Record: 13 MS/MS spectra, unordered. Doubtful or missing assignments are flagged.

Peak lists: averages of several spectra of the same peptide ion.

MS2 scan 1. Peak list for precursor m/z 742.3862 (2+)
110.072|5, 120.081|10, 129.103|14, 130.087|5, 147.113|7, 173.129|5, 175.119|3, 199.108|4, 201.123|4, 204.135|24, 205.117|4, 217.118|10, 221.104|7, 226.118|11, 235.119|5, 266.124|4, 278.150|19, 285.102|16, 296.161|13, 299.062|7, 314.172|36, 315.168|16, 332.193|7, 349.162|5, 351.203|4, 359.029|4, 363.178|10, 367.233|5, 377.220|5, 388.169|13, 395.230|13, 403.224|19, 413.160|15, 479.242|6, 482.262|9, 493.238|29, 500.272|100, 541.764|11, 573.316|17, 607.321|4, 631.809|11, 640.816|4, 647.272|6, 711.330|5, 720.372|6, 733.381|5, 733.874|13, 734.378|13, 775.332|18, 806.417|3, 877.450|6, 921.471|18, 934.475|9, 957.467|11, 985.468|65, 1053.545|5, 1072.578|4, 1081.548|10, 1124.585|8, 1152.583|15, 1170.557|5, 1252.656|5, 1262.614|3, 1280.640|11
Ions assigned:
ion	m/z
y1 +K	147.113
y2 +G	204.135
y3 +Q	332.193
y6 +GFA	607.321
b2 +TV	201.123
b7	806.417
b8 +A	877.450
b9 +G	934.475
b10 +F	1081.548
b11 +A	1152.583
b12 +Q	1280.640
y1-H2O	129.103
y1-NH3	130.087
y3-NH3	315.168
a2	173.129
a10	1053.545
a11	1124.585
a12	1252.656
precursor-H2O 2+	733.381
precursor-NH3 2+	733.874
imm(F)	120.081
precursor-NH3 2+ isotope	734.378
Candidates:
  TVRGQYTAGFAQGK [almost certain]

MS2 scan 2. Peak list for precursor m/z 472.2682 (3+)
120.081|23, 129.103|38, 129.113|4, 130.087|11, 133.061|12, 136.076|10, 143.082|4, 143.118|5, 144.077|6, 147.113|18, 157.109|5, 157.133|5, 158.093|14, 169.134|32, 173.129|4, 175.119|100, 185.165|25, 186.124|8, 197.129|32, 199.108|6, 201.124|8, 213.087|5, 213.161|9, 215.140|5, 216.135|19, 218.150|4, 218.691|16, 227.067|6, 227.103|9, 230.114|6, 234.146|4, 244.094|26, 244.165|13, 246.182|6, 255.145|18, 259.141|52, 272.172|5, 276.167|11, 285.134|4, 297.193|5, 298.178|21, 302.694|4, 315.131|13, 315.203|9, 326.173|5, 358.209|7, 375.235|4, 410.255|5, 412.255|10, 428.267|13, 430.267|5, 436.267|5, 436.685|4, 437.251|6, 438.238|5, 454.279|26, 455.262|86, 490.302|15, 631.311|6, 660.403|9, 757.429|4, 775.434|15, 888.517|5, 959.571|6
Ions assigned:
ion	m/z
y1 +K	147.113
y5	490.302
y7 +GI	660.403
y8 +D	775.434
y9 +I	888.517
b2 +VI	213.161
y1-H2O	129.103
y1-NH3	130.087
y3-NH3	315.203
y8-H2O	757.429
b4-H2O	438.238
a2	185.165
Candidates:
  VIDQAIDGIGTGKK [highly likely]

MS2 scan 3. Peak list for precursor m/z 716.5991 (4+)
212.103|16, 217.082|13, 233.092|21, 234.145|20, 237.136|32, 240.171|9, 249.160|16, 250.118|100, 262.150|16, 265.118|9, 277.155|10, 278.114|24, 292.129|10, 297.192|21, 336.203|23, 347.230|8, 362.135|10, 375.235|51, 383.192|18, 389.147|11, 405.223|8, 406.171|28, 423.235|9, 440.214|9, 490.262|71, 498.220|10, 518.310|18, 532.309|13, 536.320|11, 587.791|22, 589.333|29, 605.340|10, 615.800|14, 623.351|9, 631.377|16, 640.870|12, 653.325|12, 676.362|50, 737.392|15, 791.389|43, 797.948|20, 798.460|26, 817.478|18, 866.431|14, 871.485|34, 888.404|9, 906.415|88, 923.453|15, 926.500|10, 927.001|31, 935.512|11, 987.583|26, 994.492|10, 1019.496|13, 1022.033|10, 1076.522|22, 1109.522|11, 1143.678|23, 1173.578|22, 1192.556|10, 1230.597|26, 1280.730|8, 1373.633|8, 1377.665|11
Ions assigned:
ion	m/z
y2 +SR	262.150
y3 +L	375.235
y4 +D	490.262
y5 +V	589.333
y6 +S	676.362
y7 +D	791.389
y8 +D	906.415
y9 +I	1019.496
y10 +G	1076.522
y11 +P	1173.578
y12 +G	1230.597
y12 2+	615.800
y13 +F	1377.665
b2 +VH	237.136
b3 +V	336.203
b4 +S	423.235
b5 +I	536.320
b6 +S	623.351
b7 +N	737.392
b8 +E	866.431
b9 +G	923.453
b10 +A	994.492
b11 +D	1109.522
b13 +TY	1373.633
y8-H2O	888.404
b4-H2O	405.223
b5-H2O	518.310
b6-H2O	605.340
b12-H2O	1192.556
internal GPG	212.103
internal DT	217.082
internal YL-CO	249.160
internal TY	265.118
internal YL	277.155
internal PGID	383.192
internal PGIDD	498.220
Candidates:
  VHVSISNEGADTYLFGPGIDDSVDLSR [almost certain]

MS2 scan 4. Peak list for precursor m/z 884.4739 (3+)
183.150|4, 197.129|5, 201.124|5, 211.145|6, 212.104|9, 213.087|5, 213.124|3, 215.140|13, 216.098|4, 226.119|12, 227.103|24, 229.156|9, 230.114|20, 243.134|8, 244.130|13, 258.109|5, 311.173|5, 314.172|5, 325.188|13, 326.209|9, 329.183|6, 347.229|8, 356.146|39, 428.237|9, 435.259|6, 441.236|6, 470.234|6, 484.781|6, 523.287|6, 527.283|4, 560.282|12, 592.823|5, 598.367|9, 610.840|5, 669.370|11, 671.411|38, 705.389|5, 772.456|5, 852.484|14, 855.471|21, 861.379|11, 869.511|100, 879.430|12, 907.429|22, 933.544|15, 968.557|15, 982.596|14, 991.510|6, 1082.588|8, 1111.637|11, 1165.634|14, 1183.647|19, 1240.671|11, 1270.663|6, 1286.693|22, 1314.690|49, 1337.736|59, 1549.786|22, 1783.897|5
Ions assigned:
ion	m/z
y3 +SIK	347.229
y6 +PQV	671.411
y7 +T	772.456
y8 +P	869.511
y8 2+	435.259
y9 +L	982.596
y10 +E	1111.637
y11 +E	1240.671
y12 +P	1337.736
y12 2+	669.370
b5	598.367
b7 +QE	855.471
b7 2+	428.237
b8 +L	968.557
b8 2+	484.781
b10 +GG	1082.588
b11 +T	1183.647
b12 +M	1314.690
y4-NH3 2+	215.140
y8-NH3	852.484
b11-H2O	1165.634
a12	1286.693
internal LP-CO	183.150
internal SI	201.124
internal LP	211.145
internal QT-H2O	212.104
internal GGT	216.098
internal PQ	226.119
internal PE	227.103
internal QT	230.114
internal EL	243.134
internal QE	258.109
internal PQV	325.188
internal LGGT	329.183
internal PEE	356.146
internal ELPT	441.236
internal PTPQV	523.287
Candidates:
  VRQTIQELGGTMPEELPTPQVSIK [almost certain]

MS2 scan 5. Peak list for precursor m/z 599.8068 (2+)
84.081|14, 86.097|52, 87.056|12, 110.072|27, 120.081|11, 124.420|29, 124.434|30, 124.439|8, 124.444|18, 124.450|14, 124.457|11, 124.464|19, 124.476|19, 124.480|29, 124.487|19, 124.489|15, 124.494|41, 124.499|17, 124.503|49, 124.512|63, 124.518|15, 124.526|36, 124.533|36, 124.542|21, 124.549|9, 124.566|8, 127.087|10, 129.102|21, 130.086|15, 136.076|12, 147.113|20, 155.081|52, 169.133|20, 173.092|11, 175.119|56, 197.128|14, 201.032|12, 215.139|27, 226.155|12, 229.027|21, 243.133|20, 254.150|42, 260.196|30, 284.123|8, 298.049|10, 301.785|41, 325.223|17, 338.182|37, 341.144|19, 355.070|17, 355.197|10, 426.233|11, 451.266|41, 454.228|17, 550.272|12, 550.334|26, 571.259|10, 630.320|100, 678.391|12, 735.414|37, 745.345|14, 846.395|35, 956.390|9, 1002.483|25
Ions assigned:
ion	m/z
y1 +R	175.119
y6	630.320
y7 +D	745.345
y8 +T	846.395
y10 +GV	1002.483
y11 2+ +P	550.272
b2 +VP	197.128
b3 +G	254.150
a2	169.133
a3	226.155
internal DPA	284.123
internal PGVT	355.197
Candidates:
  VPGVTDPAEASR [almost certain]

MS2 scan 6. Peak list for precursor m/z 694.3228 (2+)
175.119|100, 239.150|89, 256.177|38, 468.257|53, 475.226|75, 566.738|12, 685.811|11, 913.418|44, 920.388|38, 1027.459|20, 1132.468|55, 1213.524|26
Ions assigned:
ion	m/z
y1 +R	175.119
y4 +NAD	475.226
y8	920.388
y10 +PD	1132.468
y10 2+	566.738
b2 +VR	256.177
b4 +PD	468.257
b8	913.418
b9 +N	1027.459
b11 +AD	1213.524
b2-NH3	239.150
precursor-NH3 2+	685.811
Candidates:
  VRPDMAQN(deam)NADR [highly likely]

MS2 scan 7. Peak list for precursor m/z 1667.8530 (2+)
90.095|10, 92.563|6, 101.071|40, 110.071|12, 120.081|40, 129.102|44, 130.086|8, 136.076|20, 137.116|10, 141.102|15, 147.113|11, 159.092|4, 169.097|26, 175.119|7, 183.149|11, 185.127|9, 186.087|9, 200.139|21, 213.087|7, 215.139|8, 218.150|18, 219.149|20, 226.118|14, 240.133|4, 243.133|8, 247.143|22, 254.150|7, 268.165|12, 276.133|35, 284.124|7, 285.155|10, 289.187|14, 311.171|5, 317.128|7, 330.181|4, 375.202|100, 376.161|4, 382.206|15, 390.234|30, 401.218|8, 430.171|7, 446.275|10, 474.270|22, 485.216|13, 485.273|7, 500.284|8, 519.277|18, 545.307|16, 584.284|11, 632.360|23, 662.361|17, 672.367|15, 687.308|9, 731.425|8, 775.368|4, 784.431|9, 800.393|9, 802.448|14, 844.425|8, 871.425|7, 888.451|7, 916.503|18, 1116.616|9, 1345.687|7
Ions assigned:
ion	m/z
y1 +K	147.113
y2 +A	218.150
y3 +A	289.187
y4 +T	390.234
y5 +E	519.277
y6 +L	632.360
y7 +V	731.425
y9 +NA	916.503
y11 +SI	1116.616
b2 +VF	247.143
b3 +Q	375.202
b4 +V	474.270
b5 +A	545.307
b7 +KE	802.448
y1-H2O	129.102
y1-NH3	130.086
y2-H2O	200.139
y17-H2O 2+	844.425
b7-H2O	784.431
b12-NH3	1345.687
a2	219.149
a4	446.275
internal PA-CO	141.102
internal PA	169.097
internal AL	185.127
internal NA	186.087
internal LE-CO	215.139
internal LE	243.133
internal PAV	268.165
internal FQ	276.133
internal AVN	285.155
internal VNC	317.128
internal PAVN	382.206
internal PAVNC	485.216
internal PAVNCV	584.284
imm(Q)	101.071
imm(F)	120.081
Candidates:
  VFQVAKEN(deam)NFALPAVNCVGTDSINAVLETAAK [about even]
  VFQVAKENN(deam)FALPAVNCVGTDSINAVLETAAK [less likely]
  VFQVAKENNFALPAVN(deam)CVGTDSINAVLETAAK [less likely]

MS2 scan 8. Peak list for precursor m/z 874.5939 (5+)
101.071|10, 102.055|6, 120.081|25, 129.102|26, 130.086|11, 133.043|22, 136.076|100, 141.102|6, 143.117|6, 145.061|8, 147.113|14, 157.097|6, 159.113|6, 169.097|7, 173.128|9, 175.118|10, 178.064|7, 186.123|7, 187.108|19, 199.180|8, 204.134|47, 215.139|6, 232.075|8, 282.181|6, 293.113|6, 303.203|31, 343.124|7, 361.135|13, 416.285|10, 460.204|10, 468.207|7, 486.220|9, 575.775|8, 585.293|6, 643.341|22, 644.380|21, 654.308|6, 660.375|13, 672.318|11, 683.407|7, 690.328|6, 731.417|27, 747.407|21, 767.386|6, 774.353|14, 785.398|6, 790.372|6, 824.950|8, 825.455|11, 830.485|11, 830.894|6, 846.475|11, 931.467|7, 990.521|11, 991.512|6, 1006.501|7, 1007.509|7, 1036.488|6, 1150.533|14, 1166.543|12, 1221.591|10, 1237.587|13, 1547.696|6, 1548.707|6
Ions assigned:
ion	m/z
y1 +K	147.113
y2 +G	204.134
y3 +V	303.203
y4 +I	416.285
y6 +PM	644.380
y7 +S	731.417
y8 +V	830.485
y9 +C(cam)	990.521
y10 +C(cam)	1150.533
y10 2+	575.775
y11 +A	1221.591
b2 +VS	187.108
b7	690.328
b9 +LQ	931.467
y1-H2O	129.102
y1-NH3	130.086
y2-H2O	186.123
b2-H2O	169.097
b3-H2O	282.181
b6-H2O	585.293
b7-H2O	672.318
b8-H2O	785.398
a2	159.113
internal VG	157.097
internal AC(cam)	232.075
internal YE	293.113
imm(Q)	101.071
imm(E)	102.055
imm(F)	120.081
imm(C(cam))	133.043
imm(Y)	136.076
y9 isotope	991.512
Candidates:
  VSIDTSSLQYENDDLM(ox)RPDFNNDDYAIAC(cam)C(cam)VSPMIVGK [about even]
  VSIDTSSLQYENDDLMRPDFNNDDYAIAC(cam)C(cam)VSPM(ox)IVGK [less likely]

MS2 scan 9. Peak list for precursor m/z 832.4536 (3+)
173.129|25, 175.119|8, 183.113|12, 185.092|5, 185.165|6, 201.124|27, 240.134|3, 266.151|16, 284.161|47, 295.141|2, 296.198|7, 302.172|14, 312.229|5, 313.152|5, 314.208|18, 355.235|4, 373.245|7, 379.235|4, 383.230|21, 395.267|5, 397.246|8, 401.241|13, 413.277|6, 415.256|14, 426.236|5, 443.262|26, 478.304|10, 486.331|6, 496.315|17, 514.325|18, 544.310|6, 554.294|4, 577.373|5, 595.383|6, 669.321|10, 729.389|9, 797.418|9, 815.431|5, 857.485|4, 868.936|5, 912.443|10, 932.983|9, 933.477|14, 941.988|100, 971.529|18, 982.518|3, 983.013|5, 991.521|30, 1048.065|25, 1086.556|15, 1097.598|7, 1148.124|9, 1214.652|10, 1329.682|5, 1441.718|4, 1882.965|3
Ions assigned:
ion	m/z
y4	443.262
y5 +T	544.310
y7 +GQ	729.389
y8 +K	857.485
y9 +N	971.529
y10 +N(deam)	1086.556
y11 +K	1214.652
y12 +D	1329.682
y17	1882.965
y17 2+	941.988
y18 2+ +V	991.521
y19 2+ +L	1048.065
y20 2+ +V	1097.598
y21 2+ +T	1148.124
b2 +VT	201.124
b3 +T	302.172
b4 +V	401.241
b5 +L	514.325
y4-NH3	426.236
y17-H2O 2+	932.983
y17-NH3 2+	933.477
y18-H2O 2+	982.518
y18-NH3 2+	983.013
b2-H2O	183.113
b3-H2O	284.161
b4-H2O	383.230
b5-H2O	496.315
b6-H2O	595.383
a2	173.129
a4	373.245
a5	486.331
internal PS	185.092
internal PSQ-H2O	295.141
internal TVL-H2O	296.198
internal VLV	312.229
internal PSQ	313.152
internal TVL	314.208
internal LVPS	397.246
internal TVLV	413.277
internal TTVL	415.256
internal PSQLQ	554.294
internal PSQLQD	669.321
Candidates:
  VTTVLVPSQLQDKN(deam)NKGQTPAQK [highly likely]
  VTTVLVPSQLQDKNN(deam)KGQTPAQK [less likely]

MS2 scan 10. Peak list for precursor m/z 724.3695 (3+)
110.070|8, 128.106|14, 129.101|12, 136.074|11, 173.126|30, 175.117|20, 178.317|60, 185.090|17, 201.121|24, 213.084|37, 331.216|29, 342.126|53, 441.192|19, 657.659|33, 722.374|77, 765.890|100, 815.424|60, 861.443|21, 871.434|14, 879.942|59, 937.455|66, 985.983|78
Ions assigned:
ion	m/z
y1 +R	175.117
y2 +R	331.216
y7	861.443
y13 2+	722.374
y14 2+ +S	765.890
y15 2+ +V	815.424
y16 2+ +E	879.942
y17 2+ +D	937.455
y18 2+ +P	985.983
y18 3+	657.659
b2 +VT	201.121
y16-NH3 2+	871.434
a2	173.126
internal SP	185.090
internal PD	213.084
internal PDE	342.126
internal PDEV	441.192
Candidates:
  VTPDEVSPVTLGDNLTSN(deam)RR [more likely than not]
  VTPDEVSPVTLGDN(deam)LTSNRR [less likely]

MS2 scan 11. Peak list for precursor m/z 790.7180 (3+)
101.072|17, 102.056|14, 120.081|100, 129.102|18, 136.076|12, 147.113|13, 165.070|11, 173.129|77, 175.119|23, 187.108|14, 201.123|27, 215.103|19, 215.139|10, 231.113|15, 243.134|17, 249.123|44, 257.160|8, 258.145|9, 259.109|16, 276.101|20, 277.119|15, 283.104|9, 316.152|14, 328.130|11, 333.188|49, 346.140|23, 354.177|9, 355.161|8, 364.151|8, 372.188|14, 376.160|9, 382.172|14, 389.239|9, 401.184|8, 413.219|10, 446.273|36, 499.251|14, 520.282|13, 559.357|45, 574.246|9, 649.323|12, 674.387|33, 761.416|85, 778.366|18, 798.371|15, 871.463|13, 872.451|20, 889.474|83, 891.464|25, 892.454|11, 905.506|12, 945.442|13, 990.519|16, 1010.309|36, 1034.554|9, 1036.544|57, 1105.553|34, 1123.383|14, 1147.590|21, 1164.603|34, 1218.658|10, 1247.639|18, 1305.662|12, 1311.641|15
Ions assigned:
ion	m/z
y1 +R	175.119
y3 +GT	333.188
y4 +L	446.273
y5 +I	559.357
y6 +D	674.387
y7 +S	761.416
y8 +Q	889.474
y9 +F	1036.544
y10 +Q	1164.603
y11 +M(ox)	1311.641
b2 +VD	215.103
b6	499.251
y8-H2O	871.463
y8-NH3	872.451
y11-CH4SO	1247.639
b5-H2O	382.172
a2	187.108
internal M(ox)Q	276.101
internal SDI	316.152
imm(Q)	101.072
imm(F)	120.081
Candidates:
  VDGGAVAN(deam)NFLM(ox)QFQSDILGTR [about even]
  VDGGAVANN(deam)FLM(ox)QFQSDILGTR [about even]

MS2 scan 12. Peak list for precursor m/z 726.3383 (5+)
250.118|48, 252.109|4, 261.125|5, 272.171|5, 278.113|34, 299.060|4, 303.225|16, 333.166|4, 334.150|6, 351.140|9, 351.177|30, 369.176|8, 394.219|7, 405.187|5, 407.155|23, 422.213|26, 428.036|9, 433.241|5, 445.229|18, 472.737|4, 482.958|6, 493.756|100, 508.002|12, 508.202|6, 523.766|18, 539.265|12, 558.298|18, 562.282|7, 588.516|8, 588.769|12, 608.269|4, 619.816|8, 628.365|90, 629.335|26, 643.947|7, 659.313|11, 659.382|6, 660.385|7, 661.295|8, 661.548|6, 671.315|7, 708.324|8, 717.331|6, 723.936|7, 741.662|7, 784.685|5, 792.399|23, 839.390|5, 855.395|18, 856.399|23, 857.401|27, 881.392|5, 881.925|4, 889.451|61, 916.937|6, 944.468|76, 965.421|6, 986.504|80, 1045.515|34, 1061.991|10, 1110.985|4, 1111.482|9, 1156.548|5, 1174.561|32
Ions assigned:
ion	m/z
y2 +PR	272.171
y5 +SAQ	558.298
y6 +A	629.335
y7 +Y	792.399
y8 +P	889.451
y8 2+	445.229
y9 +P	986.504
y9 2+	493.756
b3 +VNH	351.177
b4 +A	422.213
b20 3+	741.662
b23 3+ +QYQ	881.392
y18-H3PO4 2+	1045.515
y20-H2O 2+	1156.548
b3-H2O	333.166
b3-NH3	334.150
b4-NH3	405.187
b17-H3PO4 2+	881.925
a4	394.219
internal NH	252.109
internal PY	261.125
Candidates:
  VNHAPANAQEHEAARPS(ph)PQHQYQPPYASAQPR [more likely than not]
  VNHAPANAQEHEAARPSPQHQY(ph)QPPYASAQPR [less likely]

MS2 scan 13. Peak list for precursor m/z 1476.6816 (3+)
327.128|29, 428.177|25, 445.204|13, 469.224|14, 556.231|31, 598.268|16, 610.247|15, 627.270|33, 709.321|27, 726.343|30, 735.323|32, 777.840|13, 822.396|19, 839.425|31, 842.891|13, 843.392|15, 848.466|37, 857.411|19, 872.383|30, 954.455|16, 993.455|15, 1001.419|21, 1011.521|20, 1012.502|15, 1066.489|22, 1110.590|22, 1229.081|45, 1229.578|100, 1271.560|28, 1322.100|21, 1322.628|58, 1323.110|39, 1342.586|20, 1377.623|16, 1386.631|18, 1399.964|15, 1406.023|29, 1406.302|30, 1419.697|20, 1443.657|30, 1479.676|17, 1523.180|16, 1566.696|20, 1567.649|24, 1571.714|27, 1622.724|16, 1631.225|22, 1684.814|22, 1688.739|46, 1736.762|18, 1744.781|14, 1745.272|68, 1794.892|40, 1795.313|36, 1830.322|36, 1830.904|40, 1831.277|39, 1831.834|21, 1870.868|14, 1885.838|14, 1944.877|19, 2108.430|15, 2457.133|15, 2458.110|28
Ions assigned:
ion	m/z
y3 +MYR	469.224
y4 +E	598.268
y5 +H	735.323
y6 +H	872.383
y7 +E	1001.419
y10 +GNV	1271.560
y11 +A	1342.586
y12 +T	1443.657
y13 +Q	1571.714
y14 +L	1684.814
y14 2+	842.891
y15 +W	1870.868
y16 2+ +N(deam)	993.455
y20	2458.110
y20 2+	1229.578
y21 2+ +W	1322.628
y22 2+ +Q	1386.631
y23 2+ +W	1479.676
y24 2+ +S	1523.180
y25 2+ +S	1566.696
y26 2+ +E	1631.225
y27 2+ +D	1688.739
y28 2+ +I	1745.272
y30 2+ +AV	1830.322
y32 2+ +TQ	1944.877
y35 2+ +PDN(deam)	2108.430
y6-NH3 2+	428.177
y10-H2O 2+	627.270
y13-NH3 2+	777.840
y22-H2O 2+	1377.623
y26-NH3 2+	1622.724
y28-NH3 2+	1736.762
y31-NH3 2+	1885.838
b8-H2O	822.396
y14 2+ isotope	843.392
y21 2+ isotope	1323.110
Candidates:
  VLPDN(deam)TQAVIDESSWQWPEVFN(deam)WLQTAGNVEHHEMYR [almost certain]

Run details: The sample material stems from Escherichia coli. Fragmentation technique: HCD.